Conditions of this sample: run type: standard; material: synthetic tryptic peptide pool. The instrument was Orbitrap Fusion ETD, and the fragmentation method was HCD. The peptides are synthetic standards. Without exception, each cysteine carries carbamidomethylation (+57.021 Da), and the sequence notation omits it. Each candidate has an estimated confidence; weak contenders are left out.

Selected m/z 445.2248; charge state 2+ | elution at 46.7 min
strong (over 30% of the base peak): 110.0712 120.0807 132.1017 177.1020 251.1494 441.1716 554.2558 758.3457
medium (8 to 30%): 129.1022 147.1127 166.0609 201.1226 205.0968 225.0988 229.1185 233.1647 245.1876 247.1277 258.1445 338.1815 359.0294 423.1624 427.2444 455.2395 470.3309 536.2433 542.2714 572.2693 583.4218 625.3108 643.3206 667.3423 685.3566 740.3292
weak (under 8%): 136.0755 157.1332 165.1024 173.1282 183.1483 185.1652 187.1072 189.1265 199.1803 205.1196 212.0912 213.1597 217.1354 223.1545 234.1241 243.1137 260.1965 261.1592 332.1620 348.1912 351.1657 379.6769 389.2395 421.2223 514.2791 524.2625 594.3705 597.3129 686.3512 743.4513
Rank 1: GFIHSTDL
Match confidence: high
Mass error: +1.0 ppm
Backbone bonds with an ion: 6 of 7
Specificity: one end was not made by the enzyme
Marked peaks:
110.0712,Imm-H
120.0807,Imm-F
132.1017,y1
177.1020,a2
205.0968,b2
223.1545,int IH-CO
225.0988,int HS
229.1185,y2-H2O
233.1647,int FI-CO
247.1277,y2
251.1494,int IH
261.1592,int FI
338.1815,int IHS
379.6769,b7 2+
427.2444,a4
441.1716,int HSTD
455.2395,b4
514.2791,a5
524.2625,b5-H2O
542.2714,b5
554.2558,y5-H2O
572.2693,y5
625.3108,b6-H2O
643.3206,b6
667.3423,y6-H2O
685.3566,y6
686.3512,y6 iso1
740.3292,b7-H2O
758.3457,b7